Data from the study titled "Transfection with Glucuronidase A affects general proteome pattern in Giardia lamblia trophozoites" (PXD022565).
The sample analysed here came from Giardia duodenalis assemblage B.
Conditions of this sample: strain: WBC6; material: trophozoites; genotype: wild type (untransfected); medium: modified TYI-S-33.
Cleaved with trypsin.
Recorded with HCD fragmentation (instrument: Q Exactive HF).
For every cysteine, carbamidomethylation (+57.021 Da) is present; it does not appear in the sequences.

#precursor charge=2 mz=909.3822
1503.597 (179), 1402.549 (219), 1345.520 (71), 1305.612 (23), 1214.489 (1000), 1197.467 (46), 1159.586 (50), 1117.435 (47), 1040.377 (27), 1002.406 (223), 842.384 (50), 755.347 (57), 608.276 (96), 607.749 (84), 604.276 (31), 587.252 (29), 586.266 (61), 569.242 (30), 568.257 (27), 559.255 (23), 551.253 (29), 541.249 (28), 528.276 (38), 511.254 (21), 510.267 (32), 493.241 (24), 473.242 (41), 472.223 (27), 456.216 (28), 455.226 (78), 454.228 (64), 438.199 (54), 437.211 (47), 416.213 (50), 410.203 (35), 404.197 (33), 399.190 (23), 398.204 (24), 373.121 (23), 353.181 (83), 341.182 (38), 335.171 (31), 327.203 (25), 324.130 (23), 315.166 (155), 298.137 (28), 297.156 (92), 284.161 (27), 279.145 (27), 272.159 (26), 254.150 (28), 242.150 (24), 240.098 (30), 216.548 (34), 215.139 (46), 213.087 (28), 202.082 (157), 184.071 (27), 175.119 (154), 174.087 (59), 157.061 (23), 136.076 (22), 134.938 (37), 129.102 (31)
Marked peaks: 175.119 = y1 +R, 551.253 = y4 +FND, 608.276 = y5 +G, 755.347 = y6 +F, 842.384 = y7 +S, 1002.406 = y8 +C, 1117.435 = y9 +D, 1214.489 = y10 +P, 607.749 = y10++, 1345.520 = y11 +M, 1402.549 = y12 +G, 1503.597 = y13 +T, 202.082 = b2 +NS, 315.166 = b3 +L, 416.213 = b4 +T, 604.276 = b6 +GM, 1197.467 = y10-NH3, 184.071 = b2-H2O, 297.156 = b3-H2O, 298.137 = b3-NH3, 398.204 = b4-H2O, 399.190 = b4-NH3, 455.226 = b5-H2O, 586.266 = b6-H2O, 587.252 = b6-NH3, 174.087 = a2, 213.087 = internal PD, 215.139 = internal LT, 254.150 = internal LTG-H2O, 272.159 = internal LTG
Proposed sequence: NSLTGMPDCSFGFNDR
Confidence: 0.99
Mods: only the fixed ones
Chemical formula: C75H112N22O27S2
Precursor mass error: -0.6 ppm
Matched intensity: 74%
Backbone bonds with an ion: 12 of 15
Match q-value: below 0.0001
From protein: Clathrin associated adaptor complex/ mu2 subunit/ C-terminal domain protein (QR46_2108, A0A132NUX3)
Organism: Giardia duodenalis
Measured neutral mass: 1816.750 Da
Stretches of unproven order: N1-S2, F13-D15